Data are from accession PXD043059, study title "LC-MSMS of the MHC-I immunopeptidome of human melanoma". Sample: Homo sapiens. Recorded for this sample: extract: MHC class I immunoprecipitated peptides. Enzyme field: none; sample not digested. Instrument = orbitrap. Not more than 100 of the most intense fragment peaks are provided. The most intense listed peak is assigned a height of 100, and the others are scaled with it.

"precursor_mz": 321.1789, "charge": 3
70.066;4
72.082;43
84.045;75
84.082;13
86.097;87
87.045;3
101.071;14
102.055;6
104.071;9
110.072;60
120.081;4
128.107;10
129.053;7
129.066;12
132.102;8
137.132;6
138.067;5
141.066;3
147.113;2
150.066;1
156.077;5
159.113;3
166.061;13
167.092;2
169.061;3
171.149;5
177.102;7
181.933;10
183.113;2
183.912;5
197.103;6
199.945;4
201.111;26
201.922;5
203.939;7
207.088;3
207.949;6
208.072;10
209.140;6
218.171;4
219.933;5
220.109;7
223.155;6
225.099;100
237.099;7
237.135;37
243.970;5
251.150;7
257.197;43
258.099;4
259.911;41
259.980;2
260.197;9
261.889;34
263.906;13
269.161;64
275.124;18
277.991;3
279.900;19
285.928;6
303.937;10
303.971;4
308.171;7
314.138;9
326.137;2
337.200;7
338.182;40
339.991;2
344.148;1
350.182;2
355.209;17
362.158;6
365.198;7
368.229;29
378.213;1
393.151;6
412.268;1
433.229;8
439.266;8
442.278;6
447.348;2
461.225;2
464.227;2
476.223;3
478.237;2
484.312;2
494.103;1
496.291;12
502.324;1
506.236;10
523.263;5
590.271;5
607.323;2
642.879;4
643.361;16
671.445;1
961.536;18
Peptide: SHIQGAVHI
Probability correct: 0.99
Formula: C42H68N14O12
Calculated monoisotopic mass: 960.5141 Da
Error: +0.8 ppm
Explained intensity: 49%
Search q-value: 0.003
Precursor neutral mass: 960.515 Da
Annotated peaks:
- 225.099: b2
- 86.097: imm(L/I)
- 84.045: imm(Q-NH3)
- 269.161: y2
- 110.072: imm(H)
- 72.082: imm(V)
- 338.182: b3
- 368.229: y3
- 101.071: imm(Q)
- 496.291: y5
- 506.236: b5-NH3
- 439.266: y4
- 132.102: y1
- 308.171: internal AVH
- 251.150: y2-H2O
- 197.103: a2
- 523.263: b5
- 207.088: b2-H2O
- 607.323: y6-NH3
Probable second peptide in the scan: HHSVEIKI, charge 3, m/z 321.52; its peaks: y2 260.197, b2 275.124, b3 362.158, b4 461.225, y4 502.324, b5 590.271